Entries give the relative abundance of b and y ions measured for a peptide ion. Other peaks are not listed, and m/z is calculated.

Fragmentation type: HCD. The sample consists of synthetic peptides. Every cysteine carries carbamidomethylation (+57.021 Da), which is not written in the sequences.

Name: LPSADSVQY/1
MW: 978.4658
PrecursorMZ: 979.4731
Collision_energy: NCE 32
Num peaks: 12
182.081 5 y1
211.144 42 b2
298.176 37 b3
310.140 34 y2
369.213 28 b4
409.208 4 y3
484.240 100 b5
571.272 71 b6
670.341 37 b7
682.304 1 y6
798.399 24 b8
866.389 21 y8

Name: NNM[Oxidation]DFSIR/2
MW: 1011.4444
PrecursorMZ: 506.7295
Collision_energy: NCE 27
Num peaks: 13
175.119 35 y1
229.093 35 b2
288.203 22 y2
375.235 74 y3
376.129 15 b3
392.687 20 y6^2
449.708 43 y7^2
491.155 6 b4
522.303 55 y4
637.330 100 y5
638.224 3 b5
784.366 79 y6
898.409 6 y7

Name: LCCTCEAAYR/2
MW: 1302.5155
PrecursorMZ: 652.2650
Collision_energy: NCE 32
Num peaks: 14
175.119 11 y1
274.122 29 b2
338.182 10 y2
385.169 1 y6^2
409.219 11 y3
434.153 4 b3
480.257 18 y4
515.708 4 y8^2
595.723 14 y9^2
609.299 14 y5
769.330 34 y6
870.377 55 y7
1030.408 100 y8
1190.439 11 y9

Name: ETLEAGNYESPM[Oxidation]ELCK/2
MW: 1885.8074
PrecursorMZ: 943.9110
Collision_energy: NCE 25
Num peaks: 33
147.113 12 y1
231.098 13 b2
307.143 42 y2
344.182 15 b3
420.228 16 y3
473.224 27 b4
544.261 19 b5
549.270 12 y4
586.752 1 y9^2
601.283 7 b6
672.284 2 y11^2
696.305 3 y5
707.802 10 y12^2
715.326 12 b7
772.324 14 y13^2
793.358 81 y6
828.866 21 y14^2
878.389 14 b8
879.390 6 y15^2
880.390 92 y7
1007.432 12 b9
1009.433 73 y8
1094.464 9 b10
1172.496 54 y9
1286.539 32 y10
1338.552 1 b12
1343.561 100 y11
1414.598 67 y12
1467.594 2 b13
1543.640 20 y13
1580.678 4 b14
1656.724 4 y14
1740.709 2 b15

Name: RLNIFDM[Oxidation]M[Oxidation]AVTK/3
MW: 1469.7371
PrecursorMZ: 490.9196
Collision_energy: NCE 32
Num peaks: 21
147.113 21 y1
248.160 23 y2
249.163 3 b4^2
270.192 4 b2
347.229 9 y3
356.672 3 y6^2
380.211 1 b6^2
384.235 65 b3
414.186 2 y7^2
418.266 12 y4
453.729 6 b7^2
487.720 2 y8^2
497.319 100 b4
527.246 2 b8^2
565.301 11 y5
644.388 11 b5
712.337 9 y6
759.415 21 b6
827.364 21 y7
906.450 5 b7
974.432 4 y8

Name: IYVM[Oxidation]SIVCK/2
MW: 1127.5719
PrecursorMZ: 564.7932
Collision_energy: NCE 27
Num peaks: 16
147.113 6 y1
277.155 55 b2
307.143 19 y2
376.223 9 b3
377.185 2 y6^2
406.212 15 y3
426.720 35 y7^2
508.251 23 y8^2
519.296 4 y4
523.258 4 b4
606.328 27 y5
610.291 3 b5
723.375 1 b6
753.363 50 y6
852.432 100 y7
1015.495 29 y8

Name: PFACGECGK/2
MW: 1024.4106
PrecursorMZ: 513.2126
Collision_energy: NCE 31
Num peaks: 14
147.113 19 y1
204.134 8 y2
245.128 41 b2
316.166 14 b3
355.633 3 y6^2
364.165 25 y3
464.686 3 y8^2
476.196 3 b4
493.208 4 y4
550.229 22 y5
662.260 3 b6
710.260 38 y6
781.297 100 y7
928.365 59 y8

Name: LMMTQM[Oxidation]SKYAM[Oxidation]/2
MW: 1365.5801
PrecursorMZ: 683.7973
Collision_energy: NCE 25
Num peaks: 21
166.053 90 y1
237.090 42 y2
245.132 100 b2
376.172 17 b3
400.154 14 y3
445.691 22 y7^2
477.220 17 b4
496.215 31 y8^2
528.249 11 y4
561.735 89 y9^2
565.756 8 b9^2
605.279 9 b5
615.281 37 y5
627.255 30 y10^2
762.316 50 y6
890.375 39 y7
967.441 12 b8
991.422 99 y8
1122.463 76 y9
1130.504 20 b9
1201.541 35 b10

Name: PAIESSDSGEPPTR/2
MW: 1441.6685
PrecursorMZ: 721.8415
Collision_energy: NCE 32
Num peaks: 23
169.097 97 b2
175.119 4 y1
276.167 1 y2
282.181 36 b3
373.219 5 y3
411.224 29 b4
470.272 100 y4
498.256 6 b5
585.288 2 b6
599.315 3 y5
637.797 2 y12^2
656.336 13 y6
700.315 8 b7
743.368 37 y7
787.347 2 b8
844.368 2 b9
858.395 22 y8
945.427 42 y9
973.411 11 b10
1032.459 84 y10
1161.502 72 y11
1274.586 36 y12
1345.623 18 y13

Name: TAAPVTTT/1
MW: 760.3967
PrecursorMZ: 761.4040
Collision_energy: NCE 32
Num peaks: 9
173.092 17 b2
221.113 4 y2
244.129 21 b3
322.161 21 y3
341.182 27 b4
440.250 18 b5
518.282 100 y5
541.298 7 b6
589.319 19 y6

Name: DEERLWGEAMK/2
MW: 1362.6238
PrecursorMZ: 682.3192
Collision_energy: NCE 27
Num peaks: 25
147.113 83 y1
245.077 9 b2
278.153 51 y2
349.190 51 y3
374.119 2 b3
415.196 3 b6^2
443.706 2 b7^2
478.233 4 y4
495.763 18 y8^2
508.228 19 b8^2
530.221 11 b4
535.254 28 y5
543.746 17 b9^2
560.284 100 y9^2
609.266 3 b10^2
624.806 95 y10^2
643.305 13 b5
721.334 16 y6
829.384 24 b6
834.418 8 y7
886.405 11 b7
990.519 3 y8
1015.448 61 b8
1086.485 86 b9
1217.526 71 b10